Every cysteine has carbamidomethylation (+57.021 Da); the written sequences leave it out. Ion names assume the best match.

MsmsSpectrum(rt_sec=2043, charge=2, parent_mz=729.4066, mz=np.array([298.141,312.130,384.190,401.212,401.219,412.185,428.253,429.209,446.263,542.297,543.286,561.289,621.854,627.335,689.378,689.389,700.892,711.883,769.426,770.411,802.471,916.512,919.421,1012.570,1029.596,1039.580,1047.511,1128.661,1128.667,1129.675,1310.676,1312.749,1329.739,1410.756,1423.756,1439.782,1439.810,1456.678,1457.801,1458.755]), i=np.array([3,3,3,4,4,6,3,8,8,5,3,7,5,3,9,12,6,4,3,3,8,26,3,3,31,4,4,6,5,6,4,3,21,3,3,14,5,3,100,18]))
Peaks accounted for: 446.263 (y4+), 561.289 (y5+), 689.378 (y6+), 802.471 (y7+), 916.512 (y8+), 1029.596 (y9+), 1128.661 (y10+), 621.854 (y11++), 1329.739 (y12+), 700.892 (y13++), 429.209 (b5+), 542.297 (b6+), 769.426 (b8+), 428.253 (y4-H2O+), 543.286 (y5-H2O+), 1012.570 (y9-NH3+), 312.130 (b4-H2O+), 412.185 (b5-NH3+), 401.212 (a5+), 1457.801 (parent+)
Top hit: GASNVINIKDEGLK (99%)
Modifications: none
Monoisotopic mass: 1456.7886 Da
Bonds covered: 10 of 13
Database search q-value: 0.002
Measured neutral mass: 1456.799 Da
Specificity: one end was not made by the enzyme

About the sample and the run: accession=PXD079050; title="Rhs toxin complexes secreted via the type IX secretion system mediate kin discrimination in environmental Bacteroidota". This sample is of Chryseobacterium nematophagum origin. Experimental condition: material: culture supernatant (secreted proteins); time: overnight culture; extract: TCA precipitation. Digestion of the proteins employed trypsin. The instrument in this experiment was timsTOF HT.